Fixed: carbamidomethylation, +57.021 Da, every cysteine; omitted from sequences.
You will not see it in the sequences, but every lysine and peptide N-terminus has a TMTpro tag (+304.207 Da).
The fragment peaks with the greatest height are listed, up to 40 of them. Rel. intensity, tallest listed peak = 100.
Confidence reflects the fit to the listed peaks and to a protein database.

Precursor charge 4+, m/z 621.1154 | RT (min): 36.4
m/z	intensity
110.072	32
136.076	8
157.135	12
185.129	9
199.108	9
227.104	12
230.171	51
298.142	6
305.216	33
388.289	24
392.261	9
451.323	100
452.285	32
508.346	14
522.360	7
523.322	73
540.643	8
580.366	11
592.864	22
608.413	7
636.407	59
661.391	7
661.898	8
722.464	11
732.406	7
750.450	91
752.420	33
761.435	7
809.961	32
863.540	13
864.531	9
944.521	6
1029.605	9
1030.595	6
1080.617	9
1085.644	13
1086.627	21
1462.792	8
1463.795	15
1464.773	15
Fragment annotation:
y1 +K 451.323
y2 +E 580.366
y4 +GD 752.420
y5 2+ +K 592.864
y6 2+ +H 661.391
y8 2+ +EA 761.435
y9 2+ +P 809.961
b1 +F 452.285
b2 +A 523.322
b3 +I 636.407
b4 +N 750.450
b5 +I 863.540
a3 608.413
int. AI-CO 157.135
int. AI 185.129
int. PE-CO 199.108
int. PE 227.104
int. PEA 298.142
immonium H 110.072
intact tag 305.216
y6 2+ M+1 661.898
Putative peptide: FAINIPEAHKGDEK [0.99]
Mods: only the fixed ones
Chemical formula: C94[13C]21H184N22[15N]6O31
Calculated mass: 2480.4209 Da
Precursor mass error: +4.7 ppm
Backbone bonds with an ion: 11 of 13
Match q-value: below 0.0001
Source protein: E3 ubiquitin-protein ligase listerin (Ltn1, Q6A009)
Location: 541-554
Organism: Mus musculus
Neutral mass: 2480.432 Da
Order taken from the database: E7-A8, G11-D12

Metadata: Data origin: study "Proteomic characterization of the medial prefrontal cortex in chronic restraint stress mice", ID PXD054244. Sample organism: Mus musculus. Experimental condition: material: medial prefrontal cortex. The protease used was trypsin. The spectra were recorded on Orbitrap Fusion Lumos.